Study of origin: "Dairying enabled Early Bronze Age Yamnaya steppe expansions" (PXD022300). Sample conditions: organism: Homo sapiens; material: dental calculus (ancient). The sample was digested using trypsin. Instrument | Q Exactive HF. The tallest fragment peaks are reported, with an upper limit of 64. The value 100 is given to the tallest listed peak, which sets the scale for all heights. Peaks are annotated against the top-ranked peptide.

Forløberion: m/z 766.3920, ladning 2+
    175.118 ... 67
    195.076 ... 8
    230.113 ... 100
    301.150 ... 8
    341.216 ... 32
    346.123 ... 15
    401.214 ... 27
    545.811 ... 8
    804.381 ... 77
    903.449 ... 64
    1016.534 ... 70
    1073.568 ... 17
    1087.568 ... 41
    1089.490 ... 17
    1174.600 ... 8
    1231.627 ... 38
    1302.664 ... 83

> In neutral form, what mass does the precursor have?
1530.769 Da [(m/z − 1.00728) × 2].

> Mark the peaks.
175.118: y1, 230.113: b2, 301.150: b3, 341.216: LVQ internal, 804.381: y7, 903.449: y8, 1016.534: y9, 1087.568: y10, 1174.600: y11, 1231.627: y12, 1302.664: y13

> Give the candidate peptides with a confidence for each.
TQAGSALVQADDTVR, almost certain

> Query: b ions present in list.
b2 and b3.